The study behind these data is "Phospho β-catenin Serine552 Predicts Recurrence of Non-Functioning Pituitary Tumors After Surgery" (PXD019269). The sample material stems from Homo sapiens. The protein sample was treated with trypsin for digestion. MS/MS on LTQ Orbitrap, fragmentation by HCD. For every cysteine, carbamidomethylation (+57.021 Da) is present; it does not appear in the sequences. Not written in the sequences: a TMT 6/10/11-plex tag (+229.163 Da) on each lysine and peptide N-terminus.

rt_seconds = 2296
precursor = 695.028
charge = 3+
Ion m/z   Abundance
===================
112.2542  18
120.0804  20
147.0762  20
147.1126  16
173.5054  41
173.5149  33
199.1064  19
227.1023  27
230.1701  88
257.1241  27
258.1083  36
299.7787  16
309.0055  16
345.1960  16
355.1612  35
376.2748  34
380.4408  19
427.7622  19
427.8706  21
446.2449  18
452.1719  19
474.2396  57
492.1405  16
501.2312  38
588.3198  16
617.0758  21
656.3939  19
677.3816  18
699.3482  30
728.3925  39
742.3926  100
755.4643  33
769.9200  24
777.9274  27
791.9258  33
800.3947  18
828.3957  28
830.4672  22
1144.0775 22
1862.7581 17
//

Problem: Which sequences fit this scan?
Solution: DEPQEPSNKVPEQQ 99%

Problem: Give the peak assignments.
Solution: [(147.0762, "y1 +Q"), (501.2312, "y4 +PEQ"), (345.1960, "b1 +D"), (474.2396, "b2 +E"), (699.3482, "b4 +PQ"), (828.3957, "b5 +E"), (742.3926, "b9++"), (791.9258, "b10++ +V"), (257.1241, "y2-H2O"), (258.1083, "y2-NH3"), (446.2449, "a2"), (800.3947, "a5"), (355.1612, "int(EPQ)"), (656.3939, "int(PSNK)"), (755.4643, "int(PSNKV)"), (230.1701, "cleaved tag")]

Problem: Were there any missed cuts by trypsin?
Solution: 1 skipped, after K9.